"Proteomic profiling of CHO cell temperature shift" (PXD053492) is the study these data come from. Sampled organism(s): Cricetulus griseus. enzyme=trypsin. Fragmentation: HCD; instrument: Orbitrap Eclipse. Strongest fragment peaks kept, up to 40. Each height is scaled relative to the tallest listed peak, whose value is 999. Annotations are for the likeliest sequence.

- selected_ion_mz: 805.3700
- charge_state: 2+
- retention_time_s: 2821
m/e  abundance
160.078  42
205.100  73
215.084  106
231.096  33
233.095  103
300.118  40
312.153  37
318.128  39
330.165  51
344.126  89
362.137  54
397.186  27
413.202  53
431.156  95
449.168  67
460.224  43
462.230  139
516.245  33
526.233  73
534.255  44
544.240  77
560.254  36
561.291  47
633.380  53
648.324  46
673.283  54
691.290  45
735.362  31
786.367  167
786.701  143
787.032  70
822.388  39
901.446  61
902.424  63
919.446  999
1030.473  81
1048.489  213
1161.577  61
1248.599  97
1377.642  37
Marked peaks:
y5	462.230
y6 +V	561.291
y7 +S	648.324
y8 +S	735.362
y9 +S	822.388
y10 +P	919.446
y10(2+)	460.224
y11 +E	1048.489
y12 +L	1161.577
y13 +S	1248.599
y14 +E	1377.642
b2 +MT	233.095
b3 +E	362.137
b4 +S	449.168
b6 +LE	691.290
y10-H2O	901.446
y10-NH3	902.424
y11-H2O	1030.473
b2-H2O	215.084
b3-H2O	344.126
b4-H2O	431.156
b5-H2O	544.240
b6-H2O	673.283
a2	205.100
internal TE	231.096
internal TES-H2O	300.118
internal ESL-H2O	312.153
internal TES	318.128
internal ESL	330.165
Ranking:
1. MTESLEPSSSVGSNGK	very high
Elemental formula: C64H108N18O28S; Theoretical neutral mass: 1608.7301 Da; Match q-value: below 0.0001; Precursor neutral mass: 1608.725 Da